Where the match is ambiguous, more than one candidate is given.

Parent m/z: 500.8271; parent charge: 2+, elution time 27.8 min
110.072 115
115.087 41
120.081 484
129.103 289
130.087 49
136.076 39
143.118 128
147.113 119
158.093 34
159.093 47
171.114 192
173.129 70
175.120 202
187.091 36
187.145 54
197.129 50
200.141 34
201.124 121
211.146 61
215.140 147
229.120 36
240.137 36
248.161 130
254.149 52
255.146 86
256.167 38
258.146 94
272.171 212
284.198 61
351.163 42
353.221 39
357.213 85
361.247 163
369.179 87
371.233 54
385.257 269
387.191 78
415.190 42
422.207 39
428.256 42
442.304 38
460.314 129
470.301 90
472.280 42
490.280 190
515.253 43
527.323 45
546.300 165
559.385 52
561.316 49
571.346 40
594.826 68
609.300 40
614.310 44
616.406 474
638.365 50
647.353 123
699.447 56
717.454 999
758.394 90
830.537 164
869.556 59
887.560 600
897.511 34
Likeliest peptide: LGITGVVLTK (confident, 99%)
Formula: C46H85N11O13; Explained intensity: 55%; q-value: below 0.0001; Protein match: Signal recognition particle protein (ffh, Q72DT9); Protein positions: 239-248; Species: Nitratidesulfovibrio vulgaris; Neutral mass: 999.640 Da; Stretches of unproven order: none
Peak labels:
110.072 115 unknown
115.087 41 unknown
120.081 484 unknown
129.103 289 y1-H2O
130.087 49 y1-NH3
136.076 39 unknown
143.118 128 a2
147.113 119 y1
158.093 34 unknown
159.093 47 unknown
171.114 192 b2
173.129 70 unknown
175.120 202 unknown
187.091 36 unknown
187.145 54 int. IT-CO
197.129 50 int. IT-H2O
200.141 34 unknown
201.124 121 unknown
211.146 61 unknown
215.140 147 int. IT
229.120 36 unknown
240.137 36 int. TGV-H2O
248.161 130 y2
254.149 52 unknown
255.146 86 unknown
256.167 38 int. GVV
258.146 94 int. TGV
272.171 212 unknown
284.198 61 b3
351.163 42 unknown
353.221 39 unknown
357.213 85 int. TGVV
361.247 163 y3
369.179 87 unknown
371.233 54 int. ITGV
385.257 269 unknown
387.191 78 unknown
415.190 42 unknown
422.207 39 unknown
428.256 42 unknown
442.304 38 y4-H2O
460.314 129 y4
470.301 90 unknown
472.280 42 unknown
490.280 190 unknown
515.253 43 unknown
527.323 45 unknown
546.300 165 unknown
559.385 52 y5
561.316 49 unknown
571.346 40 unknown
594.826 68 unknown
609.300 40 unknown
614.310 44 unknown
616.406 474 y6
638.365 50 unknown
647.353 123 unknown
699.447 56 y7-H2O
717.454 999 y7
758.394 90 unknown
830.537 164 y8
869.556 59 y9-H2O
887.560 600 y9
897.511 34 unknown

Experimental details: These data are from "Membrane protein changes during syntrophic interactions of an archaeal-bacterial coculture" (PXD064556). Organisms in this study: Nitratidesulfovibrio vulgaris str. Hildenborough and Methanococcus maripaludis S2. Protein cleavage by trypsin. Instrument: Orbitrap Exploris 480, HCD.